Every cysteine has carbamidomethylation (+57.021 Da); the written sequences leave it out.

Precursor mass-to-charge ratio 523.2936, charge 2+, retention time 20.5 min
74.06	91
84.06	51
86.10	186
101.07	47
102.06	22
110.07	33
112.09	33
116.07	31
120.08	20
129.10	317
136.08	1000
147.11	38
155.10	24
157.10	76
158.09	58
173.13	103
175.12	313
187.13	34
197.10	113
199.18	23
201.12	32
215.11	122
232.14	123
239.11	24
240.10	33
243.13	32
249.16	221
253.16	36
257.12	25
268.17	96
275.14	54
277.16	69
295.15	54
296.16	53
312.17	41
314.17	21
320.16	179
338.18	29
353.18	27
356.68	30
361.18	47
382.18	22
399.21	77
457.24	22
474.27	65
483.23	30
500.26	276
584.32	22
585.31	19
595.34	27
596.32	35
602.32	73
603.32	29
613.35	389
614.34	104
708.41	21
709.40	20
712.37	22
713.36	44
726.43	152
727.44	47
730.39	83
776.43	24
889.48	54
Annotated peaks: y1 +R (175.12), y2 +H (312.17), y3 +S (399.21), y4 +T (500.26), y5 +L (613.35), y6 +L (726.43), y7 +Y (889.48), b2 +GV (157.10), b3 +Y (320.16), y1-NH3 (158.09), y2-NH3 (295.15), y3-NH3 (382.18), y4-NH3 (483.23), y5-H2O (595.34), y5-NH3 (596.32), y6-H2O (708.41), y6-NH3 (709.40), a2 (129.10), T immonium (74.06), L/I immonium (86.10), H immonium (110.07), R-NH3 immonium (112.09), Y immonium (136.08)
Best candidate: GVYLLTSHR
How sure: confident
Lower-ranked matches: none found
Modified residues: none
Theoretical neutral mass: 1044.5716 Da
Intensity explained: 62%
Bond coverage: 7 of 8
Species: Mus musculus
Precursor neutral mass: 1044.573 Da

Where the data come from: The sample was taken from Mus musculus. Sample details: strain: C57BL/6J; material: retina; extract: global proteome (no glycan enrichment). Proteolytic enzyme: trypsin. Spectra from LTQ Orbitrap Velos.